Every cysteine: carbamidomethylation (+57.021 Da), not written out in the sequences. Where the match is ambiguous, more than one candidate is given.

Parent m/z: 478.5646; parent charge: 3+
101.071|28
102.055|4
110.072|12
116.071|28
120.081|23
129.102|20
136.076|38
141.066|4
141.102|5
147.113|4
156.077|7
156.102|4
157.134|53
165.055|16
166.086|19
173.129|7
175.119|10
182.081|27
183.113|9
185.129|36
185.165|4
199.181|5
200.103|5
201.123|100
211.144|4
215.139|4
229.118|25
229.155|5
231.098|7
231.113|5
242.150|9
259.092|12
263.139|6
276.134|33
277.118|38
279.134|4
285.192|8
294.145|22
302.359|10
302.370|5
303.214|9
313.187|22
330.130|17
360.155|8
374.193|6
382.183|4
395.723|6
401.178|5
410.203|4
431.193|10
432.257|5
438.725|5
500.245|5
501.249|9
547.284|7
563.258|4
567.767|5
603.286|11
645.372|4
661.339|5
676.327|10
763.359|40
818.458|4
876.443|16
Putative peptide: DLADE[Methyl]LSEDEKR (confidence 0.80); else DLAD[Methyl]ELSEDEKR (confidence 0.10)
Localization is not certain.
Observed mass: 1432.672 Da
Peak identities under the best match:
ion	m/z
imm. E	102.06
y1+	175.12
a2+	201.12
b2+	229.12
y2+	303.21
int. ADE[Methyl]	330.13
y6++	382.18
y3+	432.26
y7++	438.73
y8-H2O++	501.25
y4+	547.28
y9++	567.77
y10++	603.29
y5+	676.33
y6+	763.36
y7+	876.44

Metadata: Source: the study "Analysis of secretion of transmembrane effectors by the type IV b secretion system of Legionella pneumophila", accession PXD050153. This sample is of Legionella pneumophila origin. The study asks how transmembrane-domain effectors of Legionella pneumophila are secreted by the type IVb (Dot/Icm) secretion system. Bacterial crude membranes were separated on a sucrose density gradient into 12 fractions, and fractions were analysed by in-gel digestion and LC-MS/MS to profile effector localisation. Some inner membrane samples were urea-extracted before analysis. Proteolysis: trypsin. Peptides were fragmented with HCD and the spectra were recorded on Q Exactive.